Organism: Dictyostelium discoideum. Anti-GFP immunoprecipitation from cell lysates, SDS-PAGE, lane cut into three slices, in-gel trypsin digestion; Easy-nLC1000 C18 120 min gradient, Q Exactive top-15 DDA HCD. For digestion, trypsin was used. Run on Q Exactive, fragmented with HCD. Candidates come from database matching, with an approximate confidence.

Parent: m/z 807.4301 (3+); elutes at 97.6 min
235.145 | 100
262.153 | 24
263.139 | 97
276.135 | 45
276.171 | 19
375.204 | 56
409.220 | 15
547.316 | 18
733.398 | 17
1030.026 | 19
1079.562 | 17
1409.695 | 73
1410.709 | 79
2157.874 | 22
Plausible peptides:
1. VYVFQVFKPSDLTYWTEGLK | 90%
Chemical formula: C118H170N24O31 | Theoretical neutral mass: 2419.2464 Da | Intensity explained: 90% | Protein: PH domain-containing protein DDB_G0275795 (DDB_G0275795, Q1ZXL0) | Protein's organism: Dictyostelium discoideum | Neutral mass: 2419.268 Da
What each peak is: y5+ at 547.32; y6+ at 733.40; y12+ at 1409.70; y17++ at 1030.03; y18++ at 1079.56; b2+ at 263.14; a2+ at 235.15; FQ internal at 276.14; FK internal at 276.17; VFQ internal at 375.20; y12+ iso1 at 1410.71